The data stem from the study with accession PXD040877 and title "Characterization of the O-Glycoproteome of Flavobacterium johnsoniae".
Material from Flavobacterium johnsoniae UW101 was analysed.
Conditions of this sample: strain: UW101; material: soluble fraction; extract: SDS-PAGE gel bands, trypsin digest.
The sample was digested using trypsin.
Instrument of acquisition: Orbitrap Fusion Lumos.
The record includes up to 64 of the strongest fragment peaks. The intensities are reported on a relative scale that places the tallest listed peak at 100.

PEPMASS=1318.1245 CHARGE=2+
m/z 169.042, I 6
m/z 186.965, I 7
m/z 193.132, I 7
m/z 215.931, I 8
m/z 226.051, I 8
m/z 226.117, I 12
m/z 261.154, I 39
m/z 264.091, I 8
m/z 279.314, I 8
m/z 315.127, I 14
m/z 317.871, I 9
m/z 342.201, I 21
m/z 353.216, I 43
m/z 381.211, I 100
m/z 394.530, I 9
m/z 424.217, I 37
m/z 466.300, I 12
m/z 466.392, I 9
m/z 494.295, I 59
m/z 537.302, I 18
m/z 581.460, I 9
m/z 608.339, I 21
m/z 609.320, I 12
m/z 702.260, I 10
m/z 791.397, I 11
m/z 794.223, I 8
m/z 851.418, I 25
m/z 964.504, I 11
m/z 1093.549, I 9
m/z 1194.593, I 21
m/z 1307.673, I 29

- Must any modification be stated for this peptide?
  Yes, it bears cyclisation to pyroglutamate on the N-terminus.

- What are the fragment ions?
  261.154: y(2), 424.217: y(3), 537.302: y(4), 608.339: y(5), 851.418: y(7), 964.504: y(8), 1093.549: y(9), 1194.593: y(10), 1307.673: y(11), 381.211: b(4), 494.295: b(5), 609.320: b(6), 353.216: a(4), 466.300: a(5), 315.127: internal-NEA, 342.201: internal-LLD

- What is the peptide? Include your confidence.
  [-17.0265]-QGVLLDSEDDSSVITEINEALYNK - firm, 99%

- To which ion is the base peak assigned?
  At m/z 381.211: b(4), corresponding to the first 4 residues (QGVL), charge 1+.

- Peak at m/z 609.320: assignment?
  What appears at m/z 609.320 is b(6), namely the first 6 residues (QGVLLD), charge 1+.

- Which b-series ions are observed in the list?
  b4, b5 and b6.